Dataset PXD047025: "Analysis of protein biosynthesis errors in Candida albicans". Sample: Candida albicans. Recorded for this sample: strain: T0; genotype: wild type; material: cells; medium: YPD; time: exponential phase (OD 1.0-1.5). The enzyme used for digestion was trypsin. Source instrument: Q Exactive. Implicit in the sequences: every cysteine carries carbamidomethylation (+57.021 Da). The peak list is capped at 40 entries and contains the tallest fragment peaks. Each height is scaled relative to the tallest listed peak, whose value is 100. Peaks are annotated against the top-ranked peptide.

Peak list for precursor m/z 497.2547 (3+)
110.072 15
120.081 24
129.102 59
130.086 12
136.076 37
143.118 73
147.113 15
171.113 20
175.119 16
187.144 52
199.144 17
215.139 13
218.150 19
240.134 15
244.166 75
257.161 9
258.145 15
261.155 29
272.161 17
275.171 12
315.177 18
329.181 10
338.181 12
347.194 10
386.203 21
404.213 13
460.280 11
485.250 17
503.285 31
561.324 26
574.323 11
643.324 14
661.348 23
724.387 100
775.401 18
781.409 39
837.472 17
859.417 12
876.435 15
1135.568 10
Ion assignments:
  147.113 y1 +K
  275.171 y2 +Q
  404.213 y3 +E
  503.285 y4 +V
  574.323 y5 +A
  661.348 y6 +S
  775.401 y7 +N
  876.435 y8 +T
  171.113 b2 +GI
  129.102 y1-H2O
  130.086 y1-NH3
  257.161 y2-H2O
  258.145 y2-NH3
  386.203 y3-H2O
  859.417 y8-NH3
  143.118 a2
  272.161 a3
  329.181 ITN internal
Best candidate: GIENSITNSAVEQK
Match confidence: secure, 99%
Other candidates: n/a
Precursor error: +0.2 ppm
Matched intensity: 40%
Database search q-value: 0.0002
Species: Candida albicans
Residues the ladder does not order: G1-I2, E3-I6